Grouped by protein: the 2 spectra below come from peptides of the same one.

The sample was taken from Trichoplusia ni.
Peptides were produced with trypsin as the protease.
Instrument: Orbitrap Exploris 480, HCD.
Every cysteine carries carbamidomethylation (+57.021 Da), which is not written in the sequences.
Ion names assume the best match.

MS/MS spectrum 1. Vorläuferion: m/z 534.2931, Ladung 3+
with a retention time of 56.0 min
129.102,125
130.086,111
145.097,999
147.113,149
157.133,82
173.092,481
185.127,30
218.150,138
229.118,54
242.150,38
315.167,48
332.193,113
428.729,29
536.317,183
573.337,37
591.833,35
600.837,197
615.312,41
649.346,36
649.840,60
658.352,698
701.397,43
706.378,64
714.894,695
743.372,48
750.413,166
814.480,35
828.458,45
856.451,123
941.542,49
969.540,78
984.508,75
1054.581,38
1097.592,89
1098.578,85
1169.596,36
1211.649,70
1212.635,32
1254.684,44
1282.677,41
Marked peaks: 147.113 (y1 +K) | 218.150 (y2 +A) | 332.193 (y3 +N) | 573.337 (y5 +LQ) | 701.397 (y6 +Q) | 814.480 (y7 +L) | 536.317 (y9(2+) +TR) | 600.837 (y10(2+) +E) | 658.352 (y11(2+) +D) | 714.894 (y12(2+) +L) | 750.413 (y13(2+) +A) | 173.092 (b2 +TA) | 129.102 (y1-H2O) | 130.086 (y1-NH3) | 315.167 (y3-NH3) | 591.833 (y10-H2O(2+)) | 649.346 (y11-H2O(2+)) | 649.840 (y11-NH3(2+)) | 706.378 (y12-NH3(2+)) | 145.097 (a2) | 157.133 (int(AL-CO)) | 185.127 (int(AL)) | 229.118 (int(LD)) | 242.150 (int(LQ))
Proposed sequence: TALDETRLQLQNAK
Confidence: confident, 99%

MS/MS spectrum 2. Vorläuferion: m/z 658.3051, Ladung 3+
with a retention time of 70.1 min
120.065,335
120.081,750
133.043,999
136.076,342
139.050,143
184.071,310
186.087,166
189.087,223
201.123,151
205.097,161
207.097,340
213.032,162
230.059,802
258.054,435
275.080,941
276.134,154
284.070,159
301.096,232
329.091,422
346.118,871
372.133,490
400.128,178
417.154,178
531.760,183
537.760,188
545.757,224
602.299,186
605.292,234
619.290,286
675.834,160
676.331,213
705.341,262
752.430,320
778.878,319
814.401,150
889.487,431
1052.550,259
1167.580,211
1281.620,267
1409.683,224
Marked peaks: 120.065 (y1 +T) | 207.097 (y2 +S) | 752.430 (y6) | 889.487 (y7 +H) | 1052.550 (y8 +Y) | 1167.580 (y9 +D) | 1281.620 (y10 +N) | 1409.683 (y12 +GA) | 705.341 (y12(2+)) | 778.878 (y13(2+) +F) | 814.401 (y14(2+) +A) | 275.080 (b2 +CN) | 346.118 (b3 +A) | 417.154 (b4 +A) | 189.087 (y2-H2O) | 258.054 (b2-NH3) | 329.091 (b3-NH3) | 400.128 (b4-NH3) | 133.043 (a1) | 186.087 (int(NA)) | 201.123 (int(LS)) | 205.097 (int(FG)) | 276.134 (int(AFG)) | 120.081 (imm(F)) | 136.076 (imm(Y))
Proposed sequence: CNAAFGANDYHRLYLST
Confidence: confident, 99%

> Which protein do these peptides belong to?
E3 ubiquitin protein ligase (LOC113491748, A0A7E5V8V6).

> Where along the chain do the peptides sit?
TALDETRLQLQNAK (370-383), CNAAFGANDYHRLYLST (896-912).

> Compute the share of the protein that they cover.
Covered residues: 31/912 (3%).